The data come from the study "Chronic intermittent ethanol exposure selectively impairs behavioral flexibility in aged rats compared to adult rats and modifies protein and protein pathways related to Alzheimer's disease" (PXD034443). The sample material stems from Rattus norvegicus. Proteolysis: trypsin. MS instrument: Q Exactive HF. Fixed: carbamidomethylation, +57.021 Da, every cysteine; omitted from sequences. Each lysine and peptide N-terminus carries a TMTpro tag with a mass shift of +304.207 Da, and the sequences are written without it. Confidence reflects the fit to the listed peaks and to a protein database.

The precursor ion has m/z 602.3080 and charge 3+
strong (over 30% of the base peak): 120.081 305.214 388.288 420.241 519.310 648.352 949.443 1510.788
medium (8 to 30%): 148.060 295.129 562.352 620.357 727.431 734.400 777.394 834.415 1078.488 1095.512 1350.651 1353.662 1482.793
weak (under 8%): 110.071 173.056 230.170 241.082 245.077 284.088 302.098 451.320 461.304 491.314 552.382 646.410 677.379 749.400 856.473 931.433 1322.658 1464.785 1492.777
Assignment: DVEEGDEKFE (99%)
Calculated mass: 1803.9024 Da | Mass error: -0.1 ppm | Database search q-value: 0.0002 | From protein: Ribosome maturation protein SBDS (Sbds, Q5RK30) | Position in protein: 241-250 | Taxon: Rattus norvegicus | Neutral mass: 1803.902 Da
Fragment assignments: 120.081 [Imm-F], 148.060 [y(1)], 173.056 [int(GD)], 245.077 [int(DE)], 284.088 [int(EGD-H2O)], 295.129 [y(2)], 302.098 [int(EGD)], 305.214 [intact tag], 420.241 [b(1)], 491.314 [a(2)], 519.310 [b(2)], 562.352 [int(EK)], 620.357 [a(3)], 648.352 [b(3)], 677.379 [int(DEK)], 727.431 [y(3)], 734.400 [int(GDEK)], 749.400 [a(4)], 777.394 [b(4)], 834.415 [b(5)], 856.473 [y(4)], 931.433 [b(6)-H2O], 949.443 [b(6)], 1078.488 [b(7)], 1482.793 [a(8)], 1492.777 [b(8)-H2O], 1510.788 [b(8)]